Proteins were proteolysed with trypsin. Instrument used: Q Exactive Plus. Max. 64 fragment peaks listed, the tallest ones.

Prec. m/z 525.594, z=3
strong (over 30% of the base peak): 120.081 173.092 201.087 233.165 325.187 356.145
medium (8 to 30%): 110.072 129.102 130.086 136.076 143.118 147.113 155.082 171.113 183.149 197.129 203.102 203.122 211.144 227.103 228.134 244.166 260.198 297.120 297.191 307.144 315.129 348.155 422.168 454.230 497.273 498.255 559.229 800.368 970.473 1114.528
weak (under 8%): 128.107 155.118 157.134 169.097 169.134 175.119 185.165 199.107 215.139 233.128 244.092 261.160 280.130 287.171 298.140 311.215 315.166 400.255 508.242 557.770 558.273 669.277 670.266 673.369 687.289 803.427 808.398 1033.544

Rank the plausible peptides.
AEFLGSGLLQHDC[Carbamidomethyl]K
Match confidence: 0.99

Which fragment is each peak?
110.07	immonium H
120.08	immonium F
129.10	y(1)-H2O
130.09	y(1)-NH3
143.12	int. LG-CO
147.11	y(1)
171.11	int. LG
173.09	a(2)
201.09	b(2)
233.17	int. FL-CO
261.16	int. FL
307.14	y(2)
315.17	int. LGSG
348.16	b(3)
422.17	y(3)
557.77	y(10)^2+
558.27	y(10)^2+ 13C
559.23	y(4)
669.28	y(5)-H2O
670.27	y(5)-NH3
687.29	y(5)
800.37	y(6)
970.47	y(8)
1114.53	y(10)

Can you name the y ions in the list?
y1, y2, y3, y4, y5, y6, y8 and y10.

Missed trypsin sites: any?
None.

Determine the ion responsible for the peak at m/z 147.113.
Identity of m/z 147.113: y(1) - the last residue (K), charge 1+.